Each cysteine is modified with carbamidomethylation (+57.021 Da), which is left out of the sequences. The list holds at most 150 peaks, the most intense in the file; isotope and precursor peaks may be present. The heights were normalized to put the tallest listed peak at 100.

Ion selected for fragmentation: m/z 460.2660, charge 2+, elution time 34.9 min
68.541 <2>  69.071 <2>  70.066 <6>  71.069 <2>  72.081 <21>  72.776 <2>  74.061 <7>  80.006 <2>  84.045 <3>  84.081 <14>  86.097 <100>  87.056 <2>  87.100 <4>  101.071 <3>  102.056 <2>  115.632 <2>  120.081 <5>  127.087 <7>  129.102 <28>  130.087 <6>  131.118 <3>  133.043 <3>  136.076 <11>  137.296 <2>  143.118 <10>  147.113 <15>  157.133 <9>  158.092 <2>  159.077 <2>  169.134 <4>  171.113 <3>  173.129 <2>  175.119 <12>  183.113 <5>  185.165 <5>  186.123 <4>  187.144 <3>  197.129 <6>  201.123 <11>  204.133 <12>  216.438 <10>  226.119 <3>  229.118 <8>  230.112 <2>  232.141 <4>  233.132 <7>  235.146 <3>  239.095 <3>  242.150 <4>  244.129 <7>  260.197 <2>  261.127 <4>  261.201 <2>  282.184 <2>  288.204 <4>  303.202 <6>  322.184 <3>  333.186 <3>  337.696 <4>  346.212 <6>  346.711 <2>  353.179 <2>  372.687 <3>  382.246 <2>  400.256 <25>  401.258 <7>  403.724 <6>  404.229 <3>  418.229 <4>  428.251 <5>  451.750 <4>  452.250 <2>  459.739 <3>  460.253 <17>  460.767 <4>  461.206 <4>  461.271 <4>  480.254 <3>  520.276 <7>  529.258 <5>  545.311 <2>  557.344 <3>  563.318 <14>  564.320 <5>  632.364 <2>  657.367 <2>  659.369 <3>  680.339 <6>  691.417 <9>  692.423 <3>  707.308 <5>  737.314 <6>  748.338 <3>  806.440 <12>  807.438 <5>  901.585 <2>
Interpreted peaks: 70.066 [immonium P], 72.081 [immonium V], 84.081 [immonium K-NH3], 86.097 [immonium L/I], 87.100 [immonium L/I 13C], 129.102 [y1-H2O], 130.087 [y1-NH3], 136.076 [immonium Y], 147.113 [y1], 169.134 [internal PV-CO], 186.123 [y2-H2O], 197.129 [internal PV], 201.123 [a2], 204.133 [y2], 229.118 [b2], 244.129 [internal DK], 303.202 [y3], 337.696 [y6-NH3++], 346.212 [y6++], 346.711 [y6++ 13C], 382.246 [y4-H2O], 400.256 [y4], 401.258 [y4 13C], 403.724 [y7++], 404.229 [y7++ 13C], 451.750 [precursor-NH3++], 452.250 [precursor-NH3++ 13C], 520.276 [b4], 563.318 [y5], 564.320 [y5 13C], 691.417 [y6], 692.423 [y6 13C], 806.440 [y7], 807.438 [y7 13C]
Top candidate: IDKYPVGK (99%)
Calculated mass: 918.5175 Da; Precursor mass error: -0.0 ppm; Intensity explained: 60%; Bonds covered: 7 of 7; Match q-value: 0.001; Protein: Acetohydroxy-acid reductoisomerase (CAUS1442_LOCUS5888, A0A7R9WS80); Species: Craspedostauros australis; Observed mass: 918.517 Da; Residues whose order the peaks leave open: none

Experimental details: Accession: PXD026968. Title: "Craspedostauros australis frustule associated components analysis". The sample was taken from Craspedostauros australis. Conditions of this sample: material: frustule (cell wall) extract. Proteolytic enzyme: trypsin. The data come from Q Exactive HF.